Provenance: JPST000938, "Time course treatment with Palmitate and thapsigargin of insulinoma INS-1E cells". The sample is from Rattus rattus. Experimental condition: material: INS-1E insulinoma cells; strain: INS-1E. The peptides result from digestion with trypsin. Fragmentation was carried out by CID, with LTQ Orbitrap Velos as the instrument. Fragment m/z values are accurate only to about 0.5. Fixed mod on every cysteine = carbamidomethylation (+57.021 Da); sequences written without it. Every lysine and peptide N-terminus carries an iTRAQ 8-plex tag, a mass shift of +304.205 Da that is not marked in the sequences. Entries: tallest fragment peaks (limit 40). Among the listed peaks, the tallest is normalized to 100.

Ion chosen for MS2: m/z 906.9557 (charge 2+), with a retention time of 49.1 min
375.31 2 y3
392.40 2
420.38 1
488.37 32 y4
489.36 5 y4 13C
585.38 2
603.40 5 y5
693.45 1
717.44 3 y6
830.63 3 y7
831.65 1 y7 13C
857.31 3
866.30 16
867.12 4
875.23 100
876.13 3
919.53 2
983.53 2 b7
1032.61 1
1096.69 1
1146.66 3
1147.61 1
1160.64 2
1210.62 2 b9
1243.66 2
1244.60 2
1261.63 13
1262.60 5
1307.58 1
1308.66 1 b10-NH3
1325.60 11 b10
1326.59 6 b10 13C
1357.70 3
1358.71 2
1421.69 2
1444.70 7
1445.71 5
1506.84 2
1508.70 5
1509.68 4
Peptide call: SGGM(+15.99)SNELNN(+0.98)IISR - high
Chemical formula: C66[13C]7H125N22[15N]O28S | Protein: ATP-citrate synthase (Acly, P16638) | Measured neutral mass: 1811.897 Da | Order not fixed by the main ion series: S1-E7, I12-R14